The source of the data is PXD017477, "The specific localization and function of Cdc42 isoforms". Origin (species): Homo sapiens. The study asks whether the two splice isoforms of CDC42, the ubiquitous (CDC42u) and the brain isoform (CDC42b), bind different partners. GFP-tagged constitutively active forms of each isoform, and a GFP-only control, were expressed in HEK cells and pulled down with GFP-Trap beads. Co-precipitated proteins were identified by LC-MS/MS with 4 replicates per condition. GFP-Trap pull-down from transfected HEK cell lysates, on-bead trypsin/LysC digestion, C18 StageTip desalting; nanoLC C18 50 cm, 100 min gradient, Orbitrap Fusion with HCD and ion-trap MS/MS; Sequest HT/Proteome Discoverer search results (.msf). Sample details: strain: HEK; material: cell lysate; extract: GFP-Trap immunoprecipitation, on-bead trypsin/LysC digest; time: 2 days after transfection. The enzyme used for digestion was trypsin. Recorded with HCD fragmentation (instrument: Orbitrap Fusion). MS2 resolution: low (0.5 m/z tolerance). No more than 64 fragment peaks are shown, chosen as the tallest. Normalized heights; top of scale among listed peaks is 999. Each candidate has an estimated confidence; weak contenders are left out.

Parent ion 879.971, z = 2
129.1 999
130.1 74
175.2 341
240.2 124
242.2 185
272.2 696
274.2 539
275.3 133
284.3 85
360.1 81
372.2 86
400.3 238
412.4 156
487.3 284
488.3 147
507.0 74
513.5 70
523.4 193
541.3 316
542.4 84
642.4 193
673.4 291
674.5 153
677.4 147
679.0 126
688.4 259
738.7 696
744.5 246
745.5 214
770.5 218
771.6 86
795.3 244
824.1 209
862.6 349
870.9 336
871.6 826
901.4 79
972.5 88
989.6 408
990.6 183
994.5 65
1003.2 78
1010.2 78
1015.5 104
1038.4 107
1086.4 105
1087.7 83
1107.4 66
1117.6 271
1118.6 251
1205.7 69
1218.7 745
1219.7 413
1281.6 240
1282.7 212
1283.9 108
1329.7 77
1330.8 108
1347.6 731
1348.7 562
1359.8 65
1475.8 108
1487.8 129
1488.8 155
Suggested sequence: LGLKETQNMAWSKPR (prob. 99%)
Modifications: none; Explained intensity: 57%; Bond coverage: 12 of 14; Source protein: Mitochondrial import inner membrane translocase subunit Tim23 (TIMM23, O14925); Observed mass: 1757.927 Da; Order not shown by the fragments: L1-G2, N8-M9
Peak identities: 175.2 -> y1, 272.2 -> y2, 284.3 -> b3, 400.3 -> y3, 412.4 -> b4, 487.3 -> y4, 513.5 -> a5, 523.4 -> b5-H2O, 541.3 -> b5, 542.4 -> b5 isotope, 642.4 -> b6, 673.4 -> y5, 738.7 -> y12++, 744.5 -> y6, 770.5 -> b7, 771.6 -> b7 isotope, 795.3 -> y13++, 870.9 -> precursor-H2O++, 972.5 -> y8-NH3, 989.6 -> y8, 990.6 -> y8 isotope, 1015.5 -> b9, 1117.6 -> y9, 1218.7 -> y10, 1219.7 -> y10 isotope, 1329.7 -> y11-H2O, 1347.6 -> y11, 1348.7 -> y11 isotope, 1359.8 -> b12, 1475.8 -> y12, 1487.8 -> b13